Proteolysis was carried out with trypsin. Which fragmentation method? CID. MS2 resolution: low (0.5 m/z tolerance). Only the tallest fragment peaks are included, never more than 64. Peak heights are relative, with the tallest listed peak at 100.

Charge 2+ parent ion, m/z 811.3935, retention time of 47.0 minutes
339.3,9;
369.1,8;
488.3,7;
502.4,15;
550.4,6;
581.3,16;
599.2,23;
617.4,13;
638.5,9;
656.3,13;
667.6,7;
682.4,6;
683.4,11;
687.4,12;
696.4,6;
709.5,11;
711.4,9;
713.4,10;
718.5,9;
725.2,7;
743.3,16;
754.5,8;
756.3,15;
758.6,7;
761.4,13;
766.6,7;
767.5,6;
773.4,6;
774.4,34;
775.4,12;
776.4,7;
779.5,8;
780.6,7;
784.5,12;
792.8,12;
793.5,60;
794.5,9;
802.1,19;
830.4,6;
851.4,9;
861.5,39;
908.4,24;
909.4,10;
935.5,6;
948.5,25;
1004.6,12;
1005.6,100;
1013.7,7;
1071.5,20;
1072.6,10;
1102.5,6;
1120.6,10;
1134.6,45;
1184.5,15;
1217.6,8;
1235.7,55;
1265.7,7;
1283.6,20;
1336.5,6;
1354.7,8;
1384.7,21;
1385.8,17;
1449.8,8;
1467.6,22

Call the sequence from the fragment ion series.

For precursor m/z 811.3935 and charge 2+: neutral mass 1620.772 Da.

y series from the C-terminal end, starting value H2O + H+ (19.018):
y(n) 339.3: +320.3 = perhaps C(+57.02) + C(+57.02)
y(n) 502.4: +163.1 = Y
y(n) 687.4: +185.0 = tentatively A + N, or G + K/Q, order unknown
y(n) 774.4: +87.0 = S
y(n) 861.5: +87.1 = S
y(n) 948.5: +87.0 = S
y(n) 1005.6: +57.1 = G
y(n) 1134.6: +129.0 = E
y(n) 1235.7: +101.1 = T
Taking the last y ion from MH+ leaves 386.1 = a gap that this step does not resolve

In the b series, reading runs from the N-terminus and begins at a proton (1.007):
b(n) 488.3: +487.3 = a gap that this step does not resolve
b(n) 617.4: +129.1 = E
b(n) 761.4: +144.0 = tentatively G + S, order unknown
b(n) 935.5: +174.1 = perhaps S + S
b(n) 1120.6: +185.1 = tentatively A + N, or G + K/Q, order unknown
b(n) 1283.6: +163.0 = Y
b(n) 1354.7: +71.1 = A
b(n) 1467.6: +112.9 = L/I
Going from the last b ion to the whole peptide (MH+ minus water): 136.2 = a gap that this step does not resolve

That gives (386.1 Da)TEGSSS(185.1 Da)YAL(136.2 Da); these steps do not settle the rest. L stands for leucine or isoleucine, which have the same mass.

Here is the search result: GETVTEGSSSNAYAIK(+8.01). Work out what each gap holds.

The gap of 386.1 is GETV, calculated 386.180.
The gap of 185.1 is NA, calculated 185.080.
The gap of 136.2 is K(+8.01), calculated 136.109.
The whole peptide comes to 1620.772 Da, against 1620.772 measured.

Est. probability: 0.99
Fragment annotation:
ion	m/z
y10	1005.6
y12	1235.7
y11	1134.6
y8	861.5
y7	774.4
y9	948.5
b6-H2O	599.2
b15	1467.6
b13	1283.6
b8-H2O	743.3
y4	502.4
b8	761.4
b6	617.4
b7-H2O	656.3
y6	687.4
y7 isotope	775.4
b12	1120.6
y3	339.3
y14++	718.5
b15-H2O	1449.8
y12-H2O	1217.6
b4-H2O	369.1
b14	1354.7
b5	488.3
b13-H2O	1265.7
b12-H2O	1102.5
b14-H2O	1336.5
b9-H2O	830.4
b10	935.5